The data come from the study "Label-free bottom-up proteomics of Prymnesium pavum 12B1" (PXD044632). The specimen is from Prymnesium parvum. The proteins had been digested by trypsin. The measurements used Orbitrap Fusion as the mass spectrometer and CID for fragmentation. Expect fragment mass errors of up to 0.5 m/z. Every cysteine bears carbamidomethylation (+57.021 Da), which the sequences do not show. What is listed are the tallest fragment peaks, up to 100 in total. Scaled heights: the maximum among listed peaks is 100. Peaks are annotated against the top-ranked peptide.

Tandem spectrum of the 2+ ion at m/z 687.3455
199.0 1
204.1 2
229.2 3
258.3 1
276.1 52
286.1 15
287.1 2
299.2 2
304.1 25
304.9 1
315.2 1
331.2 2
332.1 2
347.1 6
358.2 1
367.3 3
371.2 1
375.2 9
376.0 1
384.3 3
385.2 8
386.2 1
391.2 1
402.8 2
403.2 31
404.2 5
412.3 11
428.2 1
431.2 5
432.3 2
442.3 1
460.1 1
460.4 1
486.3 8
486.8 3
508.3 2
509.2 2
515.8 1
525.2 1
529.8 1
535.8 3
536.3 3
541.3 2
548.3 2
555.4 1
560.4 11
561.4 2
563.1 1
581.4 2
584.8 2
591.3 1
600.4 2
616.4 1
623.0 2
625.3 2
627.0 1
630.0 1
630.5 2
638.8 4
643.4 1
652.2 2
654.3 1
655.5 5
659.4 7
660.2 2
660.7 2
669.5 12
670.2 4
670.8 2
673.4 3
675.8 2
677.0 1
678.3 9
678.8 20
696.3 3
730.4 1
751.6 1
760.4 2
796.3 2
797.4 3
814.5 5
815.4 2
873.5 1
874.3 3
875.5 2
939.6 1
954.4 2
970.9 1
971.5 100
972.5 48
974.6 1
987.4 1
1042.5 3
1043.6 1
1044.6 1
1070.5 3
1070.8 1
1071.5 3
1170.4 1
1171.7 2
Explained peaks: a3 = 276.1 | b3-18 = 286.1 | b3 = 304.1 | y3 = 332.1 | a4 = 375.2 | b4-18 = 385.2 | b4-18 isotope = 386.2 | b4 = 403.2 | b4 isotope = 404.2 | y4 = 431.2 | y9^2 = 486.3 | y10^2 = 535.8 | y5 = 560.4 | y5 isotope = 561.4 | y11^2 = 600.4 | y6 = 659.4 | prec-18^2 = 678.3 | b8-17 = 797.4 | b8 = 814.5 | b8 isotope = 815.4 | y9-17 = 954.4 | y9 = 971.5 | y9 isotope = 972.5 | b10 = 1042.5 | b10 isotope = 1043.6
Interpretation: SSEVPNTVEVQGK (prob. 99%)
Molecular formula: C57H96N16O23 | Calculated mass: 1372.6834 Da | Mass error: -5.1 ppm | Matched intensity: 67% | Cleavages seen: 7 of 12 | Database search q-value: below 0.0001 | Species: Prymnesium parvum